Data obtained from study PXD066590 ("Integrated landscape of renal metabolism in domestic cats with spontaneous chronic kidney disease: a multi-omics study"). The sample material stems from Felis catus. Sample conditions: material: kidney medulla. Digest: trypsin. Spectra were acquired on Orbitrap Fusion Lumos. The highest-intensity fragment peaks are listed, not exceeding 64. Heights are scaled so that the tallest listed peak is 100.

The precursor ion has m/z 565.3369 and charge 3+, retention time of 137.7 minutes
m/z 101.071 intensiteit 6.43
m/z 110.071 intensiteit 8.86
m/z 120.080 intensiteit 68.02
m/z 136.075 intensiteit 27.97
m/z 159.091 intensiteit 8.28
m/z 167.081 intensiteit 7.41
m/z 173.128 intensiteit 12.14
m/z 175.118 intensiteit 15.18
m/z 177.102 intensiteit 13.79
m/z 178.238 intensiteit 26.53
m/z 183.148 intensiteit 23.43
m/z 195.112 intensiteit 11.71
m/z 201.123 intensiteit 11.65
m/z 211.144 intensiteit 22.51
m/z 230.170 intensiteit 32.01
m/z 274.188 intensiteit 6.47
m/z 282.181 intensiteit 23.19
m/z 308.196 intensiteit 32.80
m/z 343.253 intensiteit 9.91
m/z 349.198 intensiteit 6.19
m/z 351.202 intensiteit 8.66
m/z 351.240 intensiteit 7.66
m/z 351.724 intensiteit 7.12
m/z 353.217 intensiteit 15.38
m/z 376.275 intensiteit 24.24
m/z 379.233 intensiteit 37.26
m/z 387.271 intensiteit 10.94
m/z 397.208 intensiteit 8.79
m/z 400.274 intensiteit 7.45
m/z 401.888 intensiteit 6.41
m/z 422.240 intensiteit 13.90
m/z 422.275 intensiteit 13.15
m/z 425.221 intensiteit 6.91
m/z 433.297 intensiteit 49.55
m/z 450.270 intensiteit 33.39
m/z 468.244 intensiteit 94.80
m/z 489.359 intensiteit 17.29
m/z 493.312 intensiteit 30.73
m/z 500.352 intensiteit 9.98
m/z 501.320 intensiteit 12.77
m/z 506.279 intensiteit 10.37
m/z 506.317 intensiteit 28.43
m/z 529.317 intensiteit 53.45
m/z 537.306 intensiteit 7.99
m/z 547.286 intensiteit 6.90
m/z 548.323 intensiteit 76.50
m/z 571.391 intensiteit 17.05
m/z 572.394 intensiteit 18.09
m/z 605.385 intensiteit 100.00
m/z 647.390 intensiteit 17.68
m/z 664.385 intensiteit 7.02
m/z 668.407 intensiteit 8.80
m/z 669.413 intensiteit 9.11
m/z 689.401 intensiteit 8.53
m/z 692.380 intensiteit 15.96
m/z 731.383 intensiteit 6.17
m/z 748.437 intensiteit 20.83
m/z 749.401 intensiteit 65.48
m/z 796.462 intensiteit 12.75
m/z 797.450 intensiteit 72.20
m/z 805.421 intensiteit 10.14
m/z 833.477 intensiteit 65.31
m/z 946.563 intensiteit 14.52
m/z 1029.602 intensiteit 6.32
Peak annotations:
136.08 imm. Y
230.17 intact tag
376.28 y1
433.30 y2
506.32 b2
548.32 y3
605.39 b3
647.39 y4
748.44 y5
833.48 b5
946.56 b6
1029.60 b7-18
Possible peptides:
1. [TMT6plex]-YIVPMITVDGK[TMT6plex] 99%
Modifications: a TMT 6/10/11-plex tag on the N-terminus and a TMT 6/10/11-plex tag on K11
Theoretical neutral mass: 1692.9890 Da
Precursor mass error: -0.1 ppm
Share of listed intensity explained: 32%
Cleavages seen: 8 of 10
Taxon: Felis catus
Residues whose order the peaks leave open: Y1-I2, P4-M5